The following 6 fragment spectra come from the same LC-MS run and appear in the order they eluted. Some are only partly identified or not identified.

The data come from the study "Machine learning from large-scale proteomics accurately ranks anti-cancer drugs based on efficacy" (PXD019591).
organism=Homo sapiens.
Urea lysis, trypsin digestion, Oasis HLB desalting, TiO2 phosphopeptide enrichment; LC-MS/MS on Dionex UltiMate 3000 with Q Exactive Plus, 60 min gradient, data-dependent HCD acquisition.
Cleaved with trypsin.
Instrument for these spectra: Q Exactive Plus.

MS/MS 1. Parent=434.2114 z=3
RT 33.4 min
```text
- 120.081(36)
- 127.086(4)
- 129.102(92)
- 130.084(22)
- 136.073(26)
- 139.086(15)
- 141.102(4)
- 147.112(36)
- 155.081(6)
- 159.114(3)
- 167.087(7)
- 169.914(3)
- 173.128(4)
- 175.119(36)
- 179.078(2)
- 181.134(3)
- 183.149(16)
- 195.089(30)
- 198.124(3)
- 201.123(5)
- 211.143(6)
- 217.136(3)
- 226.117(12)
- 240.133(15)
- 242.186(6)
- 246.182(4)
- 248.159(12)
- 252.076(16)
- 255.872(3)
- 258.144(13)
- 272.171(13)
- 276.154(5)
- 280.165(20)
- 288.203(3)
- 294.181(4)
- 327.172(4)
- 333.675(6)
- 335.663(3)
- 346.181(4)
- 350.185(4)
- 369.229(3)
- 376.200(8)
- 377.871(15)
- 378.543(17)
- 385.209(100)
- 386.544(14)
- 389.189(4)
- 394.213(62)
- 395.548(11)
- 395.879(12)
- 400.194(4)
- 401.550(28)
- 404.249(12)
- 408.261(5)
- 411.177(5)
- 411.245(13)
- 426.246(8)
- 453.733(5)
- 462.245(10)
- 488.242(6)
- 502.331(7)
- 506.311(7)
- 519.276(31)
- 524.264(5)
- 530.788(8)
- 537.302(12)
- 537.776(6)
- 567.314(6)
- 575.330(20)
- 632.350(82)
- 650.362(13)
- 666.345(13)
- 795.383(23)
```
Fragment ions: 147.112 y1 +K; 276.154 y2 +E; 404.249 y3 +K; 519.276 y4 +D; 666.345 y5 +F; 333.675 y5++; 795.383 y6 +E; 462.245 y7++ +K; 567.314 y9++ +PL; 378.543 y9+++; 129.102 y1-H2O; 130.084 y1-NH3; 258.144 y2-H2O; 389.189 y6-H2O++; 453.733 y7-NH3++; 280.165 b3-H3PO4; 408.261 b4-H3PO4; 537.302 b5-H3PO4; 401.550 precursor-H3PO4+++; 120.081 imm F
Candidate sequences:
1. S[Phospho]PLKEFDKEK	almost certain, 99%
Formula: C55H90N13O21P; Theoretical neutral mass: 1299.6112 Da

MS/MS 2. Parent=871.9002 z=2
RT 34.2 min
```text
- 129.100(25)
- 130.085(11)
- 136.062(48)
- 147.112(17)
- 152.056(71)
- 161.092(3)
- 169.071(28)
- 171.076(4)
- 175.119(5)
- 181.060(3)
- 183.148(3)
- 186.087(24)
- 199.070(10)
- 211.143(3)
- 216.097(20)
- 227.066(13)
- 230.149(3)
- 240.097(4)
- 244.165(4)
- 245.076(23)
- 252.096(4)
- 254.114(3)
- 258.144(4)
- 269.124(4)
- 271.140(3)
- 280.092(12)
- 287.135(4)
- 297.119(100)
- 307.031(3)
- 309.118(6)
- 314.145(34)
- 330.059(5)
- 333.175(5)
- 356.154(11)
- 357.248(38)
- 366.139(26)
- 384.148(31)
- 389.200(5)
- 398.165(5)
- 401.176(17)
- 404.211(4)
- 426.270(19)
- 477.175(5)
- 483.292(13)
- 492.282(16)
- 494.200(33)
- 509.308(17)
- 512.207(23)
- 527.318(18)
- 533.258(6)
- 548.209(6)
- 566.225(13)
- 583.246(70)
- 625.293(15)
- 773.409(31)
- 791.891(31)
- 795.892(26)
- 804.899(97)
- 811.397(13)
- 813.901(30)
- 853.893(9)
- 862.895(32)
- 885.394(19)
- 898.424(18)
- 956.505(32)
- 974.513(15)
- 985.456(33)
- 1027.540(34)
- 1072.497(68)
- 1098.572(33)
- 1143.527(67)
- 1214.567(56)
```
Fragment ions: 147.112 y1 +K; 357.248 y3 +PI; 625.293 y5 +TS[Phospho]; 811.397 y7 +SV; 898.424 y8 +S; 985.456 y9 +S; 1072.497 y10 +S; 1143.527 y11 +A; 1214.567 y12 +A; 186.087 b2 +QG; 314.145 b3 +Q; 401.176 b4 +S; 129.100 y1-H2O; 130.085 y1-NH3; 426.270 y4-H3PO4; 527.318 y5-H3PO4; 974.513 y10-H3PO4; 297.119 b3-NH3; 384.148 b4-NH3; 512.207 b5-NH3; 583.246 b6-NH3; 862.895 precursor-H2O++; 183.148 int(PI-CO); 211.143 int(PI); 216.097 int(QS); 269.124 int(SQA-H2O); 271.140 int(QAA); 287.135 int(SQA)
Candidate sequences:
1. QGQSQAASSSSVTS[Phospho]PIK	highly likely, 95%
Formula: C67H116N21O31P; Theoretical neutral mass: 1741.7884 Da

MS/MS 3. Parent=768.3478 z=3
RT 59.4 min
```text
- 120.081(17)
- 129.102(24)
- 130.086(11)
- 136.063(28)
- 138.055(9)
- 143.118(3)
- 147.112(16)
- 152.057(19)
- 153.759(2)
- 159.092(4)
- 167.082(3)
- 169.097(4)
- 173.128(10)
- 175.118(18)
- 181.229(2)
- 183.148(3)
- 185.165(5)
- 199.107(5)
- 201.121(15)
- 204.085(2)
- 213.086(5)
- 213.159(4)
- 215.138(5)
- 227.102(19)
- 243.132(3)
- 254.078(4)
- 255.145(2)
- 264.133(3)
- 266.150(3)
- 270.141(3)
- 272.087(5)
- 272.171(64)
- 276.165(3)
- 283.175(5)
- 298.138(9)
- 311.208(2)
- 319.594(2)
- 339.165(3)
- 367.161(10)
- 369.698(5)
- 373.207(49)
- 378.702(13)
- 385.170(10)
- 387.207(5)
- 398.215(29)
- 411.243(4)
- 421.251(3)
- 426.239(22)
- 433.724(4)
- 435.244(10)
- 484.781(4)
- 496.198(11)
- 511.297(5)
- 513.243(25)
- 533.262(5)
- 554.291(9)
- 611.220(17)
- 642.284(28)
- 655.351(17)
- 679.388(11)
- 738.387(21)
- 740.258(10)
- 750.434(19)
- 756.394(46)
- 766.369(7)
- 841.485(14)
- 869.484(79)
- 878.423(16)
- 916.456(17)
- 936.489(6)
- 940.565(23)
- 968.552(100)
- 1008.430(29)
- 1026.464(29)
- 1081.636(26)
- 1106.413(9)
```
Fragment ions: 175.118 y1 +R; 272.171 y2 +P; 496.198 y4 +GS[Phospho]; 611.220 y5 +D; 740.258 y6 +E; 655.351 b5; 756.394 b6 +T; 378.702 b6++; 869.484 b7 +L; 435.244 b7++; 968.552 b8 +V; 484.781 b8++; 1081.636 b9 +L; 255.145 y2-NH3; 398.215 y4-H3PO4; 513.243 y5-H3PO4; 642.284 y6-H3PO4; 738.387 b6-H2O; 369.698 b6-H2O++; 426.239 b7-H2O++; 841.485 a7; 173.128 int(LS-CO); 185.165 int(LV-CO); 201.121 int(LS); 213.159 int(LV); 215.138 int(TL); 243.132 int(LE)
Candidate sequences:
1. RQQLETLVLSS[Phospho]DLEDGS[Phospho]PR	more likely than not, 65%
2. RQQLETLVLS[Phospho]SDLEDGS[Phospho]PR	less likely, 35%

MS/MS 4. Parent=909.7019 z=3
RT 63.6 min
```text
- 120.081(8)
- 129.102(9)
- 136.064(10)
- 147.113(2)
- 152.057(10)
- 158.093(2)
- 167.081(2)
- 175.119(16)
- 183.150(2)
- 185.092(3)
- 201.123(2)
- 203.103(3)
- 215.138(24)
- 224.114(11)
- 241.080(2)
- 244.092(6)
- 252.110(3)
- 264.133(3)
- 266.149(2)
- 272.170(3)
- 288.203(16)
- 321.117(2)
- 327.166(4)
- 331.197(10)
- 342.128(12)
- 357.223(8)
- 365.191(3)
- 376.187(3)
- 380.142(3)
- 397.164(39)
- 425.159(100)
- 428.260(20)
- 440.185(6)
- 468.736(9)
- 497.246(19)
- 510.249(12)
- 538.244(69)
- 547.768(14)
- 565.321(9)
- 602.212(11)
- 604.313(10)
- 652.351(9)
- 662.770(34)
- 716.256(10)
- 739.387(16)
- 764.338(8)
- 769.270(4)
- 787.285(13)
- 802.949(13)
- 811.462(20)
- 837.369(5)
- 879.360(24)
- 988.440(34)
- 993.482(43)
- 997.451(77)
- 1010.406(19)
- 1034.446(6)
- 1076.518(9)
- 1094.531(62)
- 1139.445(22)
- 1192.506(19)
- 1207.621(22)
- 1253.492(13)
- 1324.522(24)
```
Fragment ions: 175.119 y1 +R; 288.203 y2 +L; 837.369 y7; 425.159 b3 +[Acetyl]-MNH; 538.244 b4 +L; 764.338 b6 +PE; 879.360 b7 +D; 440.185 b7++; 1010.406 b8 +M; 1139.445 b9 +E; 1253.492 b10 +N; 1324.522 b11 +A; 662.770 b11++; 158.093 y1-NH3; 357.223 y3-H3PO4; 428.260 y4-H3PO4; 565.321 y5-H3PO4; 652.351 y6-H3PO4; 739.387 y7-H3PO4; 1034.446 y9-H3PO4; 1192.506 y11-H3PO4; 397.164 a3; 510.249 a4; 215.138 int(LT); 224.114 int(NH-CO); 244.092 int(EN); 252.110 int(NH); 342.128 int(PED); 365.191 int(NHL); 602.212 int(PEDME); 716.256 int(PEDMEN)
Candidate sequences:
1. [Acetyl]-MNHLPEDMENALTGS[Phospho]QSSHAS[Phospho]LR	highly likely, 90%
2. [Acetyl]-MNHLPEDMENALT[Phospho]GSQSSHAS[Phospho]LR	less likely, 5%
Formula: C104H169N33O45P2S2; Theoretical neutral mass: 2726.0867 Da

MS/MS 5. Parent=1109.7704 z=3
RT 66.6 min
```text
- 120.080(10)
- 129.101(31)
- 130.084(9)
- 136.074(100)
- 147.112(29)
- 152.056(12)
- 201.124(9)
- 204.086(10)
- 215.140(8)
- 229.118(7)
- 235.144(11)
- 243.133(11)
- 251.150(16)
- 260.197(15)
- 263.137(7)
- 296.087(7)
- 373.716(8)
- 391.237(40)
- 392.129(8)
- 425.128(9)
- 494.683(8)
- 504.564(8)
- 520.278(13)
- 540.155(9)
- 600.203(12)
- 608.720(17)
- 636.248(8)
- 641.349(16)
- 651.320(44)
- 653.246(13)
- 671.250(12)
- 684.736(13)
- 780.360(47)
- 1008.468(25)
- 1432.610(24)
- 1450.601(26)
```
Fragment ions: 147.112 y1 +K; 260.197 y2 +L; 391.237 y3 +M; 520.278 y4 +E; 651.320 y5 +M; 780.360 y6 +E; 1008.468 y8 +DL; 251.150 b2 +HL; 608.720 b10++; 129.101 y1-H2O; 130.084 y1-NH3; 1450.601 y12-H3PO4; 600.203 b10-NH3++; 201.124 int(DL-CO); 215.140 int(IE-CO); 229.118 int(DL); 235.144 int(YV-CO); 243.133 int(IE); 263.137 int(YV); 392.129 int(MEM); 136.074 imm Y
Candidate sequences:
1. HLS[Phospho]PNDNENDTSYVIES[Phospho]DEDLEMEMLK	about even, 60%
2. HLS[Phospho]PNDNENDTS[Phospho]YVIESDEDLEMEMLK	less likely, 10%
3. HLS[Phospho]PNDNENDTSY[Phospho]VIESDEDLEMEMLK	less likely, 10%
4. HLS[Phospho]PNDNENDT[Phospho]SYVIESDEDLEMEMLK	less likely, 5%

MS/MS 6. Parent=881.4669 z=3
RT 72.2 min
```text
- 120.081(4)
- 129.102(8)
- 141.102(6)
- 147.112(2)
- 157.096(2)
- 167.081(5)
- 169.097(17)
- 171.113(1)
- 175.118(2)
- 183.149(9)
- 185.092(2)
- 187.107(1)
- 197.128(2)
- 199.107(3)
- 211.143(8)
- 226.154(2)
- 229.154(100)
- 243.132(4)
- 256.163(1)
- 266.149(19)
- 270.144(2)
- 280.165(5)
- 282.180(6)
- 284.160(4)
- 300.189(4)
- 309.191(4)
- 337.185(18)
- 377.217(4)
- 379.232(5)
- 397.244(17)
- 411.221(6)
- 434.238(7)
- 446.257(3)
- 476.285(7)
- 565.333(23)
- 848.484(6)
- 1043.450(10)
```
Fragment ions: 229.154 y2 +PL; 300.189 y3 +A; 397.244 y4 +P; 565.333 y6 +PA; 848.484 y9 +PSV; 226.154 b2 +KP; 211.143 y2-H2O; 282.180 y3-H2O; 379.232 y4-H2O; 1043.450 b10-H2O; 141.102 int(PA-CO); 157.096 int(PS-CO); 167.081 int(PS-H2O); 169.097 int(PA); 171.113 int(TP-CO); 185.092 int(PS); 187.107 int(SV); 197.128 int(VP); 199.107 int(TP); 243.132 int(LE); 266.149 int(PAP); 270.144 int(TPA); 284.160 int(PSV); 337.185 int(PAPA); 411.221 int(PALE); 434.238 int(PAPAP)
Candidate sequences:
1. KPS[Phospho]PAQAAETPALELPLPSVPAPAPL	about even, 45%
2. KPSPAQAAET[Phospho]PALELPLPSVPAPAPL	less likely, 15%